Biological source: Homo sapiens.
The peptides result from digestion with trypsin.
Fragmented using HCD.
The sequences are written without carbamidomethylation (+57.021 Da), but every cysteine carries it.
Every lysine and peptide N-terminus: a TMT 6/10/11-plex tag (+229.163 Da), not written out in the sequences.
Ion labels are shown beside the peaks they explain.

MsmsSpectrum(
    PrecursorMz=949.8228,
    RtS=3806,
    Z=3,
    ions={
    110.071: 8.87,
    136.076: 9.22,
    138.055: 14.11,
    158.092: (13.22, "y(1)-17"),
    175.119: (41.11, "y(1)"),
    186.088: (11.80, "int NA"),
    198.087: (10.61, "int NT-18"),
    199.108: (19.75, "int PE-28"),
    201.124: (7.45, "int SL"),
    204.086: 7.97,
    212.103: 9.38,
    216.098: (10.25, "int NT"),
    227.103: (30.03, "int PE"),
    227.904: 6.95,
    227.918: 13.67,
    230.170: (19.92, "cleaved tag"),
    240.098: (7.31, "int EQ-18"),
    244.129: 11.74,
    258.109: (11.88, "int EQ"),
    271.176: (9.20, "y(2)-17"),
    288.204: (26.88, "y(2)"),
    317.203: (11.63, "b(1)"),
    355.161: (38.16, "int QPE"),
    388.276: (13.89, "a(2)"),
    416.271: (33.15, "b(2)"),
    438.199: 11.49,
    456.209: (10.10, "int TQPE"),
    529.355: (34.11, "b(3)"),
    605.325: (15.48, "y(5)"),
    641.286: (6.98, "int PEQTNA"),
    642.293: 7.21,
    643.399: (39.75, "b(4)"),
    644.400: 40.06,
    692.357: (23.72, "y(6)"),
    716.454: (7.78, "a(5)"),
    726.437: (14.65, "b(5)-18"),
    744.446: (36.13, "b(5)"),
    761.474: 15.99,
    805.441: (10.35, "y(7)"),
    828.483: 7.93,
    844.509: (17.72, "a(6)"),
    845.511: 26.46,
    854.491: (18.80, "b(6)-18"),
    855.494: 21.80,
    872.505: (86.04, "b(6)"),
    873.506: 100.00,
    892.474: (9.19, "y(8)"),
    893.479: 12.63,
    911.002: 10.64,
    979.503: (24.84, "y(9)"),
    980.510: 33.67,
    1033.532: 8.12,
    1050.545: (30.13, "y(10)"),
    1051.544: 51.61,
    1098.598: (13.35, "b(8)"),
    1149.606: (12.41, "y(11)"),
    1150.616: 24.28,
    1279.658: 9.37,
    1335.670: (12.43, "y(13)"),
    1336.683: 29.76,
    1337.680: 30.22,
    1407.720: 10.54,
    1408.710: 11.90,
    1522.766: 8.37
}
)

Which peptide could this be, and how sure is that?
SVLNTQPEQTNAGEVASSLSSTEIR
Posterior probability: 99%

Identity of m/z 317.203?
The annotation at m/z 317.203 is b(1), which stands for the first residue (S), charge 1+.